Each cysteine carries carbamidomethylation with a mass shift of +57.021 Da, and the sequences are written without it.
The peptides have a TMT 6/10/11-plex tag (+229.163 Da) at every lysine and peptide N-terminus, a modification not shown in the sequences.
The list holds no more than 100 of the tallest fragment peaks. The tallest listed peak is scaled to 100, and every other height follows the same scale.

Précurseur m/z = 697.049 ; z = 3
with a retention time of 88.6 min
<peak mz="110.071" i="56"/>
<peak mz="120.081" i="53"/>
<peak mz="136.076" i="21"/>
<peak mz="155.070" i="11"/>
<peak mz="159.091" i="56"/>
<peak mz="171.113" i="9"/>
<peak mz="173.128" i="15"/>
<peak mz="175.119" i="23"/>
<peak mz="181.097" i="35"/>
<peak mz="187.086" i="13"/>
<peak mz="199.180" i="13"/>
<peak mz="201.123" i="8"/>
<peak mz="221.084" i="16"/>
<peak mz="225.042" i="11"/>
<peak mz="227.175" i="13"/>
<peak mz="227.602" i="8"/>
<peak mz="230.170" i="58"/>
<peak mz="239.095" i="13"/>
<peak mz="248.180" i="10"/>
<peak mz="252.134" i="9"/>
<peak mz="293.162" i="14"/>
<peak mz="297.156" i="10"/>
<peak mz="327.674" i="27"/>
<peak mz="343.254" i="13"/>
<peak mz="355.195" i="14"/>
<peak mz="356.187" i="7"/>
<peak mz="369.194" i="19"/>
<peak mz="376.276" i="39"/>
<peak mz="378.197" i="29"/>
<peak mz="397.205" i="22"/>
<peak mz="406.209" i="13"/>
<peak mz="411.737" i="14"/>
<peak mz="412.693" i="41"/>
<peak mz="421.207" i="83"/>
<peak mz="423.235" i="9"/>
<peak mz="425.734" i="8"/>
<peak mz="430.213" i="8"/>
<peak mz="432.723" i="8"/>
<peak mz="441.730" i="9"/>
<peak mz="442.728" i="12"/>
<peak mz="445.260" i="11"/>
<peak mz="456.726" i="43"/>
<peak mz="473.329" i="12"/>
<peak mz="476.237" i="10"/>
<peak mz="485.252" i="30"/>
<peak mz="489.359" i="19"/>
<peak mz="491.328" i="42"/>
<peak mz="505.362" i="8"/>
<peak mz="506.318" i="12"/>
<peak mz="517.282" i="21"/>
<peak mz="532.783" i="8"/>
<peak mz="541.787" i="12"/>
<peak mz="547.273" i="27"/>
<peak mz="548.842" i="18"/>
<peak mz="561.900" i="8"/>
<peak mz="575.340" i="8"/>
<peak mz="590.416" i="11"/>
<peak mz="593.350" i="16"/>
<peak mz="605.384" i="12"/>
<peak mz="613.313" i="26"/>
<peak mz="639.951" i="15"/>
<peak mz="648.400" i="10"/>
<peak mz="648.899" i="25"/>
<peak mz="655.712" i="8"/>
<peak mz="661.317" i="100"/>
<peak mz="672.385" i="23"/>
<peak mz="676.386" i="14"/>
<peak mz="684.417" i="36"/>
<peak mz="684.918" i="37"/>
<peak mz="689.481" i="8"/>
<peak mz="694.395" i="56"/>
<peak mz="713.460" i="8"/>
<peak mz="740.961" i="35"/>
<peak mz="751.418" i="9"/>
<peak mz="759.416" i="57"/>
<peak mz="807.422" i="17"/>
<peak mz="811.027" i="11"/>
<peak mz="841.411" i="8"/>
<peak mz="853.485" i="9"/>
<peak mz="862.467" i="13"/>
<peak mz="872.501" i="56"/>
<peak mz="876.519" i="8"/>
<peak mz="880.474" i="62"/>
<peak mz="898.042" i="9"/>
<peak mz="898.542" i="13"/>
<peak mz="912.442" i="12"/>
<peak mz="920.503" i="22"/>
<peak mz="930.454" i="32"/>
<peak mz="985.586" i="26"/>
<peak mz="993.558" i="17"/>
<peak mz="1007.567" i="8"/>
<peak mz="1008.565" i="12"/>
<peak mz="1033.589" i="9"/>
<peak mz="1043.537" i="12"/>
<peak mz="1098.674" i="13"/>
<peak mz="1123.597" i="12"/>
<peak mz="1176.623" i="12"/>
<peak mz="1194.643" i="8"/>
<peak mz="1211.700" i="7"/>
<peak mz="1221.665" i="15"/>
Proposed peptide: SAEHTLVDMVQLLFTR - 90%
Chemical formula: C90[13C]4H154N23[15N]O27S
Matched intensity: 17%
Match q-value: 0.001
Stretches of unproven order: S1-E3, V7-D8, M9-L13, F14-T15
Marked peaks:
110.071	imm. H
120.081	imm. F
175.119	y1+
230.170	cleaved tag
327.674	b4++
369.194	b5-H2O++
378.197	b5++
406.209	y3-NH3+
423.235	y3+
425.734	b6-H2O++
517.282	b3+
532.783	b8-H2O++
541.787	b8++
1007.567	y8+
1221.665	y10+
Looks chimeric with: LYSTWIGGSILASLDTFKK [z=4] - y1+ 376.276, b2+ 506.318, b3+ 593.350, b4+ 694.395, b5+ 880.474, b6+ 993.558

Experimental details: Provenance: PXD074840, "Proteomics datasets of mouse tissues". Source organism: Mus musculus. Sample conditions: strain: C57BL/6N; sex: male and female mixed in TMT set. The enzyme used for digestion was trypsin. Spectra from Orbitrap Exploris 240, fragmentation method HCD.